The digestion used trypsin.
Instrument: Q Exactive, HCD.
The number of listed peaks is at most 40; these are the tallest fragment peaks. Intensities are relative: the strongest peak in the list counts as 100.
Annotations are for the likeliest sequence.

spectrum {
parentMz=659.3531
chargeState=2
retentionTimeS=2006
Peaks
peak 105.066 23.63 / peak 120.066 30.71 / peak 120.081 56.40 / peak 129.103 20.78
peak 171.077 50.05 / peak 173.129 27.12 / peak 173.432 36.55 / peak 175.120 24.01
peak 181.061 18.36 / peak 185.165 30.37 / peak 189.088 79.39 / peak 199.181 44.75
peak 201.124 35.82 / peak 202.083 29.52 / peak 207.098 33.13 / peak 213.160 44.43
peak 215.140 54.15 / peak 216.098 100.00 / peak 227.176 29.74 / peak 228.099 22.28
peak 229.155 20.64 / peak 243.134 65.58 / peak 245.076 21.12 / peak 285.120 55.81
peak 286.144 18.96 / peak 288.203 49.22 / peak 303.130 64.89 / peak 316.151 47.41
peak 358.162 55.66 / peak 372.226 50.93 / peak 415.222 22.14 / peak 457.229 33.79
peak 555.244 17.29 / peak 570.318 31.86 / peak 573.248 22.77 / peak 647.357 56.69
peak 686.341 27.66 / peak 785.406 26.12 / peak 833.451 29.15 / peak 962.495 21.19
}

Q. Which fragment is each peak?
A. 120.066 -> y1; 189.088 -> y2-H2O; 202.083 -> GGS internal; 207.098 -> y2; 216.098 -> b2; 303.130 -> y4-H2O; 358.162 -> IDE internal; 457.229 -> DEIV internal; 555.244 -> b5-H2O; 573.248 -> b5; 686.341 -> b6; 785.406 -> b7

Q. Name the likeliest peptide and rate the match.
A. SQIDEIVLVGGST (confidence 0.99)

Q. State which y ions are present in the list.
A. y1 and y2.

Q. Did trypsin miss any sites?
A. Missed cleavages: none.

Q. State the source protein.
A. Heat shock 70 kDa protein BIP1 (BIP1, Q9LKR3), residues 360 to 372 (not unique: other genes encoding it, 4).

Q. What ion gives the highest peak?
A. The identity of the m/z 216.098 peak is b2: the first 2 residues (SQ), charge 1+.